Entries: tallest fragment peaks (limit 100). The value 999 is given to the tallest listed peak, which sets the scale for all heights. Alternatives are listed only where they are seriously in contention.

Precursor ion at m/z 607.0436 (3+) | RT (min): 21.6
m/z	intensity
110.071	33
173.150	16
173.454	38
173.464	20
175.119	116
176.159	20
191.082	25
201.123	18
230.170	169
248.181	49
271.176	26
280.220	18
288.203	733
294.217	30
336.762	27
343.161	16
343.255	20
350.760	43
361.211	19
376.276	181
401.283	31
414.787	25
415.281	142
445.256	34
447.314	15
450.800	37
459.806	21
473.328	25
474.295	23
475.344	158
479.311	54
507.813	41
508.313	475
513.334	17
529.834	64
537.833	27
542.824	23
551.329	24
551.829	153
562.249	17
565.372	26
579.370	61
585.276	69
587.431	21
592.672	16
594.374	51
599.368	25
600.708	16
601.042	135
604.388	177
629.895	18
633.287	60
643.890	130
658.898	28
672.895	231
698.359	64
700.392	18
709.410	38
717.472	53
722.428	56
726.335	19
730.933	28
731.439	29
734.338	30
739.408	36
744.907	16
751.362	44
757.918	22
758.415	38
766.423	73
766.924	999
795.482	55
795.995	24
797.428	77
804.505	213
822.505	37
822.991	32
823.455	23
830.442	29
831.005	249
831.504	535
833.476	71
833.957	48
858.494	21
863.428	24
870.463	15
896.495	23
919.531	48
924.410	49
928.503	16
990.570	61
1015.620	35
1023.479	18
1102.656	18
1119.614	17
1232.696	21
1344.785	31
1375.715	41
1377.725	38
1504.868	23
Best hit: (tmt)-K(tmt)LEADSLEVK(tmt)
ID confidence: 0.99
Modifications: a TMT 6/10/11-plex tag on the N-terminus, a TMT 6/10/11-plex tag on K1 and a TMT 6/10/11-plex tag on K10 | Elemental formula: C73[13C]12H146N15[15N]3O24 | Calculated monoisotopic mass: 1818.1071 Da | Precursor error: +1.0 ppm | Explained intensity: 34% | Precursor neutral mass: 1818.109 Da | Order not shown by the fragments: none
Assignments: 508.313 -> b5^2 | 672.895 -> b8^2 | 804.505 -> y5 | 376.276 -> y1 | 604.388 -> y3 | 230.170 -> intact tag | 475.344 -> y2 | 551.829 -> b6^2 | 415.281 -> b3^2 | 601.042 -> prec-18^3 | 990.570 -> y7 | 722.428 -> b9^2 | 717.472 -> y4 | 919.531 -> y6 | 350.760 -> b2^2 | 450.800 -> b4^2 | 1015.620 -> b5 | 1344.785 -> b8 | 294.217 -> b1^2 | 599.368 -> b7-18^2 | 542.824 -> b6-18^2 | 1232.696 -> y9 | 587.431 -> b1 | 1102.656 -> b6 | 1119.614 -> y8

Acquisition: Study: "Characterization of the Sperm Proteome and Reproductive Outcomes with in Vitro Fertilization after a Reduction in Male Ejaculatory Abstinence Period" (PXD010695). The sample was obtained from Homo sapiens. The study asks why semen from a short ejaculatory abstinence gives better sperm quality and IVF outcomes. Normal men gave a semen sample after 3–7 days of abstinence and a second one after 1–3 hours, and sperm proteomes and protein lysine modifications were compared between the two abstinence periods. The sample: material: sperm from semen; clinical group: normal. Proteins were subjected to digestion with trypsin. The fragmentation method was HCD, and the measurements were made on Orbitrap Fusion.